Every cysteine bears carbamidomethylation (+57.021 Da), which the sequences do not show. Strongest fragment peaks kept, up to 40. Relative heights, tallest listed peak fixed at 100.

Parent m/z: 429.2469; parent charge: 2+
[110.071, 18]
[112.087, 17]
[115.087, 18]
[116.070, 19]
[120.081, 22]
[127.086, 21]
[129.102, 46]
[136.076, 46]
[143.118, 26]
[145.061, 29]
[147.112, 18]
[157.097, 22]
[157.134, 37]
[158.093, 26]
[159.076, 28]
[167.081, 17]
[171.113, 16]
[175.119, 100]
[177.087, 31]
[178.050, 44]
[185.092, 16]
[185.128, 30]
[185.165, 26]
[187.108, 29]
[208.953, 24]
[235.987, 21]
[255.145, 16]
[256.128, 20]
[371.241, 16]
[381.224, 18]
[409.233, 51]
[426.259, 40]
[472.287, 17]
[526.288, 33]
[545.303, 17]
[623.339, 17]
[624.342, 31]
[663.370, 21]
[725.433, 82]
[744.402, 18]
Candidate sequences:
  IAQGEALR (0.95)
Error: +3.0 ppm | Share of listed intensity explained: 21% | Source protein: Biotin carboxylase (accC, Q54755) | Residues: 316-323 | Species: Synechococcus elongatus | Neutral mass: 856.479 Da
Assigned peaks:
[110.071, 18] none
[112.087, 17] imm(R-17)
[115.087, 18] none
[116.070, 19] none
[120.081, 22] none
[127.086, 21] none
[129.102, 46] none
[136.076, 46] none
[143.118, 26] none
[145.061, 29] none
[147.112, 18] none
[157.097, 22] none
[157.134, 37] a2
[158.093, 26] y1-17
[159.076, 28] none
[167.081, 17] none
[171.113, 16] none
[175.119, 100] y1
[177.087, 31] none
[178.050, 44] none
[185.092, 16] none
[185.128, 30] b2
[185.165, 26] none
[187.108, 29] none
[208.953, 24] none
[235.987, 21] none
[255.145, 16] none
[256.128, 20] none
[371.241, 16] none
[381.224, 18] none
[409.233, 51] none
[426.259, 40] none
[472.287, 17] none
[526.288, 33] none
[545.303, 17] y5
[623.339, 17] none
[624.342, 31] none
[663.370, 21] none
[725.433, 82] none
[744.402, 18] y7

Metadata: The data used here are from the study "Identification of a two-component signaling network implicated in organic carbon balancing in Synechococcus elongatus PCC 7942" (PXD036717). The specimen is from Synechococcus elongatus PCC 7942 = FACHB-805. APEX2 proximity labeling with biotin phenol and H2O2, streptavidin enrichment, SDS-PAGE, in-gel trypsin digestion; nanoLC C18 with Easy-nLC 1000, Q Exactive, top-15 DDA with HCD. Conditions of this sample: strain: PCC 7942; material: cells; genotype: sucrose export strain (CscB-SPS); extract: streptavidin-enriched biotinylated proteins; comparison: ManS-APEX2 bait versus parent strain without fusion. Proteolytic enzyme: trypsin. Measured on Q Exactive. Fragment peaks have been charge-reduced to 1+ wherever their charge could be determined.